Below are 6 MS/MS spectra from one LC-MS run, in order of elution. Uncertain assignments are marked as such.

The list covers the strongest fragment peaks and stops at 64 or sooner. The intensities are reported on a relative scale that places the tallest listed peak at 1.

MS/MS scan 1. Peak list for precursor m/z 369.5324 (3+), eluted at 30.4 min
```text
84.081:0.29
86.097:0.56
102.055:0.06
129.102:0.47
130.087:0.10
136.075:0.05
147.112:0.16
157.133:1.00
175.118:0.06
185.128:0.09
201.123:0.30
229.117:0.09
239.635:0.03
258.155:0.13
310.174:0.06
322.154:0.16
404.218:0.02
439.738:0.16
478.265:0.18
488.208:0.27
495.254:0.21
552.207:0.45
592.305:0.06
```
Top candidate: VEASKNPAYK (0.99)
Modified residues: none
Molecular formula: C49H79N13O16
Calculated mass: 1105.5768 Da
Mass error: -1.3 ppm
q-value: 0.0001
Protein's organism: Pseudomonas putida
Residues the ladder does not order: V1-E2, S4-K5, P7-A8
Labelled peaks:
84.081 → immonium K-NH3
102.055 → immonium E
129.102 → y1-H2O
130.087 → y1-NH3
136.075 → immonium Y
147.112 → y1
201.123 → a2
229.117 → b2
239.635 → y4 2+
310.174 → y2
404.218 → y7 2+
439.738 → y8 2+
478.265 → y4
495.254 → y9-H2O 2+
592.305 → y5

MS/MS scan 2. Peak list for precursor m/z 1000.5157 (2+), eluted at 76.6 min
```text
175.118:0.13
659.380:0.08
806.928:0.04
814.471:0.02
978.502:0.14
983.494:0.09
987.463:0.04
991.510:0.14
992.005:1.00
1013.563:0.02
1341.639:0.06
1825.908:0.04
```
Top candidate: NRELMGATNPKEAAAGTIR (0.60)
Labelled peaks:
175.118 → y1
659.380 → y7
987.463 → b9
991.510 → prec-H2O 2+
992.005 → prec-NH3 2+
1013.563 → y10
1341.639 → b12
1825.908 → b18

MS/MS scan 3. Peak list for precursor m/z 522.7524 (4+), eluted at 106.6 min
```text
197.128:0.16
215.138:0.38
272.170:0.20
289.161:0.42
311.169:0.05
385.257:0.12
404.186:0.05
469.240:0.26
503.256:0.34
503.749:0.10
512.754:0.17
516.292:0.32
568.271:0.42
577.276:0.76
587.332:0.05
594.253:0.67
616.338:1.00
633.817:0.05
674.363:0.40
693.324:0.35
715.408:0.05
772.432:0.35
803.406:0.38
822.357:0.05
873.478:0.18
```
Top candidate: KGGEISHVESEIEVSC[Carbamidomethyl]EAK (0.90)
Modified residues: carbamidomethylation on C16
Molecular formula: C86H142N24O34S
Calculated mass: 2086.9841 Da
Mass error: -1.7 ppm
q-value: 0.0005
Protein's organism: Pseudomonas putida
Residues the ladder does not order: K1-E9, S15-K19
Labelled peaks:
469.240 → b9 2+
503.749 → b10-H2O 2+
512.754 → b10 2+
568.271 → b11-H2O 2+
577.276 → b11 2+
594.253 → y5
633.817 → b12 2+
693.324 → y6
822.357 → y7

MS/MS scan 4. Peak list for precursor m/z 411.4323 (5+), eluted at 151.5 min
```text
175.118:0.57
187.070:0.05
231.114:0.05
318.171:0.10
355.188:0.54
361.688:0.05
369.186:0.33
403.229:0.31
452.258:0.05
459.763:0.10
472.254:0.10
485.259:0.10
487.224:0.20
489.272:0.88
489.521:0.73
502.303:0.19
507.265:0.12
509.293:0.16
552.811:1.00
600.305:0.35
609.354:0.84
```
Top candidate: VSGRGELHLSVLIETMRR (0.90)
Modified residues: none
Molecular formula: C87H153N29O26S
Calculated mass: 2052.1262 Da
Mass error: -0.5 ppm
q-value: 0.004
Protein's organism: Pseudomonas putida
Residues the ladder does not order: V1-L7, L12-R17
Labelled peaks:
175.118 → y1
187.070 → int. GE
452.258 → y11 3+
459.763 → y7 2+
509.293 → y8 2+
552.811 → y9 2+
609.354 → y10 2+

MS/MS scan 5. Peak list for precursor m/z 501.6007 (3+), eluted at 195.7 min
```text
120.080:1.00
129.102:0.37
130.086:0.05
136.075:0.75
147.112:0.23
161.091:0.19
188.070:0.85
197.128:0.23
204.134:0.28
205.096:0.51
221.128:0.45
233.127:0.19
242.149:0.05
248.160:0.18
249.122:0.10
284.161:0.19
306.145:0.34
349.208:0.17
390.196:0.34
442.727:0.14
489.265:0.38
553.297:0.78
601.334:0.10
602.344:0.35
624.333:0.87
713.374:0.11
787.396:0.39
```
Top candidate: TSLLFGPYAGFTTK (0.99)
Modified residues: none
Molecular formula: C72H107N15O20
Calculated mass: 1501.7817 Da
Mass error: -0.9 ppm
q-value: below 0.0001
Protein's organism: Pseudomonas putida
Residues the ladder does not order: T1-G6, G10-F11
Labelled peaks:
120.080 → immonium F
129.102 → y1-H2O
130.086 → y1-NH3
136.075 → immonium Y
147.112 → y1
161.091 → a2
205.096 → int. FG
221.128 → int. FT-CO
248.160 → y2
249.122 → int. FT
284.161 → b3-H2O
306.145 → int. GFT
349.208 → y3
442.727 → y8 2+
553.297 → y5
601.334 → b6-H2O
624.333 → y6
787.396 → y7

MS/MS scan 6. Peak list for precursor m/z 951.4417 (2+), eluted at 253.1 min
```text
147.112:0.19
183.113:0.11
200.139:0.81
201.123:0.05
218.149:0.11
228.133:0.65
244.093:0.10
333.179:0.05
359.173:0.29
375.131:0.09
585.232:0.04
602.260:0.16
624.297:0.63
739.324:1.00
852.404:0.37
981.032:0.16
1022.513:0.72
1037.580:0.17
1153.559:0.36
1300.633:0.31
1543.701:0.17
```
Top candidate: NLMNEFMGLIDGAYDAK (0.99)
Modified residues: none
Molecular formula: C83H128N20O27S2
Calculated mass: 1900.8699 Da
Mass error: -0.6 ppm
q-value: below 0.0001
Protein's organism: Pseudomonas putida
Residues the ladder does not order: N1-L2, N4-E5, G8-L9, G12-Y14
Labelled peaks:
147.112 → y1
200.139 → a2
201.123 → y2-NH3
218.149 → y2
228.133 → b2
244.093 → int. NE
333.179 → y3
359.173 → b3
375.131 → int. MNE
585.232 → b5-NH3
602.260 → b5
624.297 → y6
739.324 → y7
852.404 → y8
1022.513 → y10
1153.559 → y11
1300.633 → y12
1543.701 → y14

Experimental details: The origin of the sample is Pseudomonas putida KT2440. Conditions of this sample: strain: PaW85 (KT2440 isogenic); material: whole cells; genotype: rluA deletion; medium: M9 glucose + casamino acids; time: mid-log phase. enzyme=trypsin. Acquisition instrument: LTQ Orbitrap XL.